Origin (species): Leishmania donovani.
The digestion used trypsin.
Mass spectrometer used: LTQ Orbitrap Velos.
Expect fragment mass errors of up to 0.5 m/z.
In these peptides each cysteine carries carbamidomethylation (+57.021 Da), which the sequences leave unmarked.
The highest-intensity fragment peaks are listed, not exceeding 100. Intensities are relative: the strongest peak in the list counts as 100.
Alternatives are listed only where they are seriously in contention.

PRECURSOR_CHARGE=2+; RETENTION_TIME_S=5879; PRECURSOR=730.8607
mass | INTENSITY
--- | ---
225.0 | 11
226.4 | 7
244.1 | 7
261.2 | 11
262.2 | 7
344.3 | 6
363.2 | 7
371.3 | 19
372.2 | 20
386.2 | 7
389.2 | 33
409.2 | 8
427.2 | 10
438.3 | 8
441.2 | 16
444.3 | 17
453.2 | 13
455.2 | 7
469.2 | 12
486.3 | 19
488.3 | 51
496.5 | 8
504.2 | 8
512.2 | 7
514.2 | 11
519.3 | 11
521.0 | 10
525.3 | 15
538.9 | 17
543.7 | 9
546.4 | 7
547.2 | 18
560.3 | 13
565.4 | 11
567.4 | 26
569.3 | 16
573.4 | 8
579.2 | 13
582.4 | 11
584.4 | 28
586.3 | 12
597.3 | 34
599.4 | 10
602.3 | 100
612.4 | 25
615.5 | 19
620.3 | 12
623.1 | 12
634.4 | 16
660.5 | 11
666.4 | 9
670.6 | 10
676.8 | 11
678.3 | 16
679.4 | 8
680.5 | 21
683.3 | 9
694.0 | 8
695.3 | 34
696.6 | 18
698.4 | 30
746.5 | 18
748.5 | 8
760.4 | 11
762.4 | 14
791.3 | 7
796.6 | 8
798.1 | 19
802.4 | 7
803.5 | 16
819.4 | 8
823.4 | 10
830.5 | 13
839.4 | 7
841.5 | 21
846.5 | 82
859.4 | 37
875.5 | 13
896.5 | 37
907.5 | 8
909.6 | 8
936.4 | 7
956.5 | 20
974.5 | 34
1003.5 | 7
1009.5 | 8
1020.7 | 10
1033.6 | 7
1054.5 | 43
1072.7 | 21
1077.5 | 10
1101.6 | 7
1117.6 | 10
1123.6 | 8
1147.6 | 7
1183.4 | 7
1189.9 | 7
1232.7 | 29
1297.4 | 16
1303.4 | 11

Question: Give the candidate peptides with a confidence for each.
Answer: EVDE(+14.02)QMLNVQNK - 85%

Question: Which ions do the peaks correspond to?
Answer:
244.1	y2-NH3
261.2	y2
344.3	b3
371.3	y3-H2O
372.2	y3-NH3
389.2	y3
469.2	b4-H2O
488.3	y4
584.4	y5-H2O
597.3	b5-H2O
602.3	y5
615.5	b5
666.4	y11^2
746.5	b6
841.5	b7-H2O
846.5	y7
859.4	b7
956.5	b8-NH3 or y8-H2O
974.5	y8
1054.5	b9-H2O
1072.7	b9
1117.6	y9
1232.7	y10

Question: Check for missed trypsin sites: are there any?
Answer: No.